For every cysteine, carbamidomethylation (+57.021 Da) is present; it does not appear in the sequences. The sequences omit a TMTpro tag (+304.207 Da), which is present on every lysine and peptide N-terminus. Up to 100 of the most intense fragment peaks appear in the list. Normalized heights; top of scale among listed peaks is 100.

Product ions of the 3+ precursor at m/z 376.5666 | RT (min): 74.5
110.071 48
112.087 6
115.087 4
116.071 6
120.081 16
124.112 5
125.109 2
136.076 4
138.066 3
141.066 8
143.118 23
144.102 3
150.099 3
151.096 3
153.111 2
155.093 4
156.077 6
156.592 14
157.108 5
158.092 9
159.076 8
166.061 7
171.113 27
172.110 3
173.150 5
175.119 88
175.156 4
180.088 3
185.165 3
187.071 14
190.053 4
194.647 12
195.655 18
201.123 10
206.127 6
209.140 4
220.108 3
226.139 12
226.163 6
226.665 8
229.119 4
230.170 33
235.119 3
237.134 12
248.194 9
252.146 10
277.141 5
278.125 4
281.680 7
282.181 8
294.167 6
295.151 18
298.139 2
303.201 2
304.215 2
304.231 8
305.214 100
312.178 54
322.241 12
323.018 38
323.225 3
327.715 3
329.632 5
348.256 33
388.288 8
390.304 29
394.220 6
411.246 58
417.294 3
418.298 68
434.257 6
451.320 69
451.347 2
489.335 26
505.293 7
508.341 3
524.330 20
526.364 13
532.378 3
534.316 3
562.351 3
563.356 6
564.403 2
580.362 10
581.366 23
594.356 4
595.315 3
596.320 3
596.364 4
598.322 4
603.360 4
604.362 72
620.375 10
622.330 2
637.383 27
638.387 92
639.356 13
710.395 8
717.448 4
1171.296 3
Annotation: 175.119 y(1) +R, 312.178 y(2) +H, 156.592 y(2)(2+), 411.246 y(3) +V, 206.127 y(3)(2+), 524.330 y(4) +I, 639.356 y(5) +D, 710.395 y(6) +A, 418.298 b(1) +I, 489.335 b(2) +A, 604.362 b(3) +D, 717.448 b(4) +I, 157.108 y(1)-H2O, 158.092 y(1)-NH3, 294.167 y(2)-H2O, 295.151 y(2)-NH3, 394.220 y(3)-NH3, 622.330 y(5)-NH3, 390.304 a(1), 110.071 H immonium, 112.087 R-NH3 immonium, 305.214 intact tag
Top hit: IADIVHR, probability 0.99
PTMs: only the fixed ones | Formula: C44[13C]7H87N13[15N]2O13 | Share of listed intensity explained: 46% | Source protein: FAST kinase domain-containing protein 1, mitochondrial (FASTKD1, Q53R41) | Measured neutral mass: 1126.678 Da

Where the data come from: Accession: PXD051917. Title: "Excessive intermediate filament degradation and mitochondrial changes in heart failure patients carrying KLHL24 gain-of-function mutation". In terms of species, the sample is from Homo sapiens. For digestion, trypsin was used. For these measurements the instrument was Orbitrap Exploris 480 and fragmentation was done by HCD.